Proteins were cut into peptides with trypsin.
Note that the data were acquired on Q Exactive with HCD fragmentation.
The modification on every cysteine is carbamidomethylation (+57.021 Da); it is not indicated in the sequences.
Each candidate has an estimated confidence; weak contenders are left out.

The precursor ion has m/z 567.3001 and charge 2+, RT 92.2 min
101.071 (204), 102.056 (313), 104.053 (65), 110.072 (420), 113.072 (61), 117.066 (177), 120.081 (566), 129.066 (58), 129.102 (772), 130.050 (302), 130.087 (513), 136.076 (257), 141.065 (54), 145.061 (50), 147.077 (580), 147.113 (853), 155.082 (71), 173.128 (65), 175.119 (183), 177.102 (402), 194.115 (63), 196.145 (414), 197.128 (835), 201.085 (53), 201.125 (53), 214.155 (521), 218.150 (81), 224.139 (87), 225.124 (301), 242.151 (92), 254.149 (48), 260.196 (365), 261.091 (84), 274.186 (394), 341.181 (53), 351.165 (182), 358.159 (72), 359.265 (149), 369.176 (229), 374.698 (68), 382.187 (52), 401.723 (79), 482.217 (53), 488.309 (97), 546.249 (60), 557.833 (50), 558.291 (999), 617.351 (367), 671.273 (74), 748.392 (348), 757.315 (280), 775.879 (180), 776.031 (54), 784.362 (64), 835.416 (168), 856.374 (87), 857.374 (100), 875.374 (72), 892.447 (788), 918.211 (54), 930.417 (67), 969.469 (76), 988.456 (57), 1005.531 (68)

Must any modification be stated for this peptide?
No modifications to list.

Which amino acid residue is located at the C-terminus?
Lysine, i.e. K.

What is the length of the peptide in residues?
10 amino acid residues.

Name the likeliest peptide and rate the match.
{"QLGSMEEVLK": "99%"}

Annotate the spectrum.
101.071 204 a1
102.056 313 imm(E)
104.053 65 imm(M)
110.072 420 unknown
113.072 61 unknown
117.066 177 internal GS-CO
120.081 566 unknown
129.066 58 unknown
129.102 772 y1-H2O
130.050 302 unknown
130.087 513 y1-NH3
136.076 257 unknown
141.065 54 unknown
145.061 50 internal GS
147.077 580 unknown
147.113 853 y1
155.082 71 unknown
173.128 65 unknown
175.119 183 unknown
177.102 402 unknown
194.115 63 unknown
196.145 414 unknown
197.128 835 unknown
201.085 53 unknown
201.125 53 unknown
214.155 521 a2
218.150 81 unknown
224.139 87 b2-H2O
225.124 301 b2-NH3
242.151 92 b2
254.149 48 unknown
260.196 365 y2
261.091 84 internal ME
274.186 394 unknown
341.181 53 unknown
351.165 182 unknown
358.159 72 internal EEV
359.265 149 y3
369.176 229 b4-NH3
374.698 68 y6 2+
382.187 52 unknown
401.723 79 unknown
482.217 53 unknown
488.309 97 y4
546.249 60 unknown
557.833 50 unknown
558.291 999 prec-H2O 2+
617.351 367 y5
671.273 74 unknown
748.392 348 y6
757.315 280 b7-H2O
775.879 180 unknown
776.031 54 unknown
784.362 64 unknown
835.416 168 y7
856.374 87 unknown
857.374 100 b8-NH3
875.374 72 unknown
892.447 788 y8
918.211 54 unknown
930.417 67 unknown
969.469 76 b9-H2O
988.456 57 unknown
1005.531 68 y9

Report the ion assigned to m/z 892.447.
That's y8 at m/z 892.447, in other words the last 8 residues (GSMEEVLK), charge 1+.

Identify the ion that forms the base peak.
The signal at m/z 558.291 corresponds to prec-H2O 2+, namely the whole peptide after loss of water.

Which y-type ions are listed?
y1, y2, y3, y4, y5, y6, y7, y8 and y9.

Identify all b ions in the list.
b2.